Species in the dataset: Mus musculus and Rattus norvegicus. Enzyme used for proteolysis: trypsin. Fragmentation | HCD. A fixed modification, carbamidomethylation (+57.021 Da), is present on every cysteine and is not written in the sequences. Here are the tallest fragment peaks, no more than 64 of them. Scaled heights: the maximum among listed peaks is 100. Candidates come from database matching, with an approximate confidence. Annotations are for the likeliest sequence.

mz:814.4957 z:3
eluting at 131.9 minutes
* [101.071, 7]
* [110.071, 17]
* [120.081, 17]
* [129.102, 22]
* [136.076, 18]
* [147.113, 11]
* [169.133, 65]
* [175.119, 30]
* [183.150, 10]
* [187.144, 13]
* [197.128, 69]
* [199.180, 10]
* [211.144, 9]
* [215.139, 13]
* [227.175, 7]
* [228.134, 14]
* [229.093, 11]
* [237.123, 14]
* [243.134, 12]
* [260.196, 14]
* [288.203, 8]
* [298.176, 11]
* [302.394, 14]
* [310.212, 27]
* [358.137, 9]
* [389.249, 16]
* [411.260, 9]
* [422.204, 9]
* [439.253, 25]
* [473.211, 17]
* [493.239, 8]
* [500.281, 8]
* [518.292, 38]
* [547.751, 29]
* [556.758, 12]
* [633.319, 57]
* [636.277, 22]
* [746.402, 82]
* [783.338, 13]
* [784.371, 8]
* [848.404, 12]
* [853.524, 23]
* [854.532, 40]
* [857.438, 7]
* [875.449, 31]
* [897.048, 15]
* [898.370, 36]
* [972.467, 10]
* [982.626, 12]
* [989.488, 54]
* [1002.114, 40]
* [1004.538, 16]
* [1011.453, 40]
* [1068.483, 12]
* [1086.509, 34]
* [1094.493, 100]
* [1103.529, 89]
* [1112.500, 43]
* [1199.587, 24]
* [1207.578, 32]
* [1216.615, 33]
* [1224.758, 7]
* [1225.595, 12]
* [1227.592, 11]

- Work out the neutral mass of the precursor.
  Mass (neutral) 2440.465 Da, computed as (m/z − 1.00728) × 3.

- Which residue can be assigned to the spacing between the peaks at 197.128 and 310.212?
  The separation is 113.084, consistent with leucine or isoleucine (L/I) at residue mass 113.084.

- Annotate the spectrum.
  y1 +K (147.113) | y2 +L (260.196) | y3²⁺ +I (187.144) | y8 (854.532) | y9 +K (982.626) | y11 +EL (1224.758) | y16²⁺ (853.524) | y17²⁺ +S (897.048) | y19²⁺ +PL (1002.114) | b2 +PV (197.128) | b3 +L (310.212) | b4 +E (439.253) | y1-H2O (129.102) | b5-H2O (518.292) | a2 (169.133) | a4 (411.260) | internal PLS (298.176)

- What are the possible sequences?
  PVLEPLSPTGLLELKPSSPLILK
Match probability: 0.99

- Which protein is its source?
  Plexin-A1 (Plxna1, P70206, Mus musculus), residues 1148 to 1170 (shared; other genes: 1).

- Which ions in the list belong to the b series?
  b2, b3 and b4.